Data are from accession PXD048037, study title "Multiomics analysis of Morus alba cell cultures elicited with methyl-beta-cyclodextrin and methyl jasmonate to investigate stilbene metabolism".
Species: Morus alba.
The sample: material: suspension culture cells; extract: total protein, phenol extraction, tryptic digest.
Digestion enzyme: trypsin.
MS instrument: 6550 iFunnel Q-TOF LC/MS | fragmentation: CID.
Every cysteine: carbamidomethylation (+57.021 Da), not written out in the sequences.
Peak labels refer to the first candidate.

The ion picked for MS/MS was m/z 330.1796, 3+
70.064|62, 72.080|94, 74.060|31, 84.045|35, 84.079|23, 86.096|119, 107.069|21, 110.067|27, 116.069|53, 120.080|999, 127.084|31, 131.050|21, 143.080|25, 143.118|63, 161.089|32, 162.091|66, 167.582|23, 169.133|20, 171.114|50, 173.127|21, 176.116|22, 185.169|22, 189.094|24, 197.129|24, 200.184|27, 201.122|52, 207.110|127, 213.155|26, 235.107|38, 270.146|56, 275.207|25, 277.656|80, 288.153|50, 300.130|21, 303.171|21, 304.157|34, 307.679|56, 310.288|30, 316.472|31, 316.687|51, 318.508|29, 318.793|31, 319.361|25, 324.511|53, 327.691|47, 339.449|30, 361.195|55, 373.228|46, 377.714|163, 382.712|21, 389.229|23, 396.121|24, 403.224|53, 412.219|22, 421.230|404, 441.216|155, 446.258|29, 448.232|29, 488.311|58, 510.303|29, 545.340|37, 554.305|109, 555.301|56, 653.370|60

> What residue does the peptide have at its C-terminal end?
Arginine, i.e. R.

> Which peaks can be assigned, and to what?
{"immonium V": 72.080, "immonium T": 74.060, "immonium E-H2O": 84.045, "immonium L/I": 86.096, "immonium F": 120.080, "int(TV-CO)": 173.127, "int(TV)": 201.122, "a2": 207.110, "b2": 235.107, "int(STV-H2O)": 270.146, "y4^2+": 277.656, "int(STV)": 288.153, "y2": 304.157, "y6^2+": 377.714, "y7-H2O^2+": 412.219, "y7^2+": 421.230, "y3": 441.216, "y4": 554.305, "y5": 653.370}

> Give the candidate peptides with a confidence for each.
1. FSTVIHER - confident

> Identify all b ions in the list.
b2.

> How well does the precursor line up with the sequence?
+3.2 ppm, based on a calculated m/z of 330.1785.

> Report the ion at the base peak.
The signal at m/z 120.080 corresponds to immonium F, namely the immonium ion of phenylalanine.

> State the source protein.
Catalase (A0A6G8IRL7), residues 103 to 110; number of other genes with the same peptide: 2.